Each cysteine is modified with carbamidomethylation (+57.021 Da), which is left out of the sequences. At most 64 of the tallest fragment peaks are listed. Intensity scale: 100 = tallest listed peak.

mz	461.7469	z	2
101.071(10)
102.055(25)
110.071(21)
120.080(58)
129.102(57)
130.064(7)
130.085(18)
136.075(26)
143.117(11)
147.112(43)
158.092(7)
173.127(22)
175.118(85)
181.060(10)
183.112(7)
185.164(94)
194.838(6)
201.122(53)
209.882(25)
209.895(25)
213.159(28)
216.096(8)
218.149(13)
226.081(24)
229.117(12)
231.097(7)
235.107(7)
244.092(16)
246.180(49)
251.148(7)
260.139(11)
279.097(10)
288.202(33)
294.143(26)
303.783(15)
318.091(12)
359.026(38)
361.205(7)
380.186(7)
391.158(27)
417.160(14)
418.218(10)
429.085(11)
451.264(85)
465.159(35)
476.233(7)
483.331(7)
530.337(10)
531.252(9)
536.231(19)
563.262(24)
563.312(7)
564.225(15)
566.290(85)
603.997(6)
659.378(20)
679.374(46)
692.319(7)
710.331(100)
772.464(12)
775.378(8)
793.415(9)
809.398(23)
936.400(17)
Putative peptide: IVFSDDVK, probability 0.99
Calculated mass: 921.4807 Da | Mass error: -1.6 ppm | Explained intensity: 37% | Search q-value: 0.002 | From protein: Serine/threonine-protein phosphatase 6 regulatory subunit 3-like (LOC116301048, A0A6P8IGW5) | Location: 675-682 | Order taken from the database: none
What each peak is:
101.071(10) ?
102.055(25) ?
110.071(21) ?
120.080(58) imm. F
129.102(57) y1-H2O+
130.064(7) ?
130.085(18) y1-NH3+
136.075(26) ?
143.117(11) ?
147.112(43) y1+
158.092(7) ?
173.127(22) ?
175.118(85) ?
181.060(10) ?
183.112(7) ?
185.164(94) a2+
194.838(6) ?
201.122(53) ?
209.882(25) ?
209.895(25) ?
213.159(28) b2+
216.096(8) ?
218.149(13) ?
226.081(24) ?
229.117(12) ?
231.097(7) ?
235.107(7) ?
244.092(16) ?
246.180(49) y2+
251.148(7) ?
260.139(11) ?
279.097(10) ?
288.202(33) ?
294.143(26) ?
303.783(15) ?
318.091(12) int. SDD
359.026(38) ?
361.205(7) y3+
380.186(7) ?
391.158(27) ?
417.160(14) int. SDDV
418.218(10) ?
429.085(11) ?
451.264(85) ?
465.159(35) int. FSDD
476.233(7) y4+
483.331(7) ?
530.337(10) ?
531.252(9) ?
536.231(19) ?
563.262(24) y5+
563.312(7) ?
564.225(15) ?
566.290(85) ?
603.997(6) ?
659.378(20) ?
679.374(46) ?
692.319(7) y6-H2O+
710.331(100) y6+
772.464(12) ?
775.378(8) ?
793.415(9) ?
809.398(23) y7+
936.400(17) ?

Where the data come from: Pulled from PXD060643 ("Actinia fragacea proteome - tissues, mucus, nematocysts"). The analysed material came from Actinia fragacea. Enzyme used for proteolysis: trypsin. The measurements used Q Exactive HF as the mass spectrometer and HCD for fragmentation.